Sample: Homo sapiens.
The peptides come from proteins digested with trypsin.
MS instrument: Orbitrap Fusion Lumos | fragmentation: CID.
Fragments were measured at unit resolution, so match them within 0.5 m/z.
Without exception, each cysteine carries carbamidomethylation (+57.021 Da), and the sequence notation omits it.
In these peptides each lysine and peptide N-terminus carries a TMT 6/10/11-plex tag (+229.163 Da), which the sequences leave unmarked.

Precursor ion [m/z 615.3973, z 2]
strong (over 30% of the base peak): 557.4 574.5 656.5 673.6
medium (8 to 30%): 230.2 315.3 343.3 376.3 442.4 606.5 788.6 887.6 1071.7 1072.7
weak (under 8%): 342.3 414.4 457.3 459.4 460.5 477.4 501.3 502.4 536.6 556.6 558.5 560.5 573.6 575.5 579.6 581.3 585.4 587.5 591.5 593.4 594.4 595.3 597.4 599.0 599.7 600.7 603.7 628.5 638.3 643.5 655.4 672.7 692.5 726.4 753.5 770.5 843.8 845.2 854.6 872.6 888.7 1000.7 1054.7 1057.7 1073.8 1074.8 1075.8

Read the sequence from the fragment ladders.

The uncharged mass of the precursor at m/z 615.3973 (2+) is 1228.780 Da.

Starting from water plus a proton (19.018), the y series reads from the C-terminus:
y1 376.3: +357.3 = K(+229.16)
y2 477.4: +101.1 = T
y3 574.5: +97.1 = P
y4 673.6: +99.1 = V
y5 788.6: +115.0 = D
y6 887.6: +99.0 = V
How far from the last y ion to MH+? 342.2 = L/I with the terminal +229.16

From a start of one proton (1.007), the b ions read from the N-terminal end:
b1 343.3: +342.3 = L/I with the terminal +229.16
b2 442.4: +99.1 = V
b3 557.4: +115.0 = D
b4 656.5: +99.1 = V
b6 854.6: +198.1 = a mass that would fit P + T, or V + V
Gap from the last b ion to MH+ - H2O: 357.2 = K(+229.16)

The spectrum matches IVDVPTK, whose calculated mass is 1228.780 Da. The steps do not tell L from I, so the letters chosen there are not shown by the ladders.

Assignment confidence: 0.99
Peak labels: y1 at 376.3, y2 at 477.4, y3 at 574.5, y4 at 673.6, y5 at 788.6, y6 at 887.6, b1 at 343.3, b2 at 442.4, b3 at 557.4, b4 at 656.5, b6 at 854.6, y3-H2O at 556.6, a1 at 315.3, a4 at 628.5, precursor-H2O 2+ at 606.5, b3 M+1 at 558.5, y3 M+1 at 575.5, y6 M+1 at 888.7